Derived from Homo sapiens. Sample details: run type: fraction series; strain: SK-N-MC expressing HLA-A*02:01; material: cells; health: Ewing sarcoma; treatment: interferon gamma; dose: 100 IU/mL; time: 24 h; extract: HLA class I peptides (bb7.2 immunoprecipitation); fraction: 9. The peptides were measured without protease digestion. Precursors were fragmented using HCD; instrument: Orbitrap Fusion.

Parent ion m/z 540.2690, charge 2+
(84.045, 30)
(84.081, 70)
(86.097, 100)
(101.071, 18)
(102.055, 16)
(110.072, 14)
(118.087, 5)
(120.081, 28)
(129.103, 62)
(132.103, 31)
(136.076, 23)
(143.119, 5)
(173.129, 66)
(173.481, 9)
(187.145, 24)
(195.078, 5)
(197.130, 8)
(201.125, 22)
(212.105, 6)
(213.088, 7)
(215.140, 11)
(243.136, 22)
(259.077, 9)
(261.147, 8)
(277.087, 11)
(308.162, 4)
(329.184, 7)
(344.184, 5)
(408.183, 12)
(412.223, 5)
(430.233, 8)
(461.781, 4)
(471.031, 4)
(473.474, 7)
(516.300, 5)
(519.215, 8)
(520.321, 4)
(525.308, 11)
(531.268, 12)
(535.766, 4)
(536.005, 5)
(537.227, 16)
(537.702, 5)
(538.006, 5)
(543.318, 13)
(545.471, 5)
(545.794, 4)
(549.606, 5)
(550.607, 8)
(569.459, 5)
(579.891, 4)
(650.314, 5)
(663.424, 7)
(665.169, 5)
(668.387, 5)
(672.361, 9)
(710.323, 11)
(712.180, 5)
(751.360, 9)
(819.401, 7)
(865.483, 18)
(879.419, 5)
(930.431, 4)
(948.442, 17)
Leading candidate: SLQTLEM[Oxidation]EL
Confidence: near certain
Modifications: oxidation on M7 | Intensity explained: 59% | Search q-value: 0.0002 | Observed mass: 1078.523 Da | Stretches of unproven order: S1-L2
Peak assignments:
84.045 immonium E-H2O
86.097 immonium L/I
101.071 immonium Q
102.055 immonium E
132.103 y1+
173.129 a2+
187.145 int. TL-CO
197.130 int. TL-H2O
201.125 b2+
215.140 int. TL
243.136 y2-H2O+
259.077 int. EM[Oxidation]-H2O
261.147 y2+
277.087 int. EM[Oxidation]
329.184 b3+
344.184 y3-CH4SO+
408.183 y3+
412.223 b4-H2O+
430.233 b4+
519.215 y4-H2O+
525.308 b5-H2O+
531.268 p-H2O++
537.227 y4+
543.318 b5+
650.314 y5+
672.361 b6+
751.360 y6+
819.401 b7+
879.419 y7+
930.431 b8-H2O+
948.442 b8+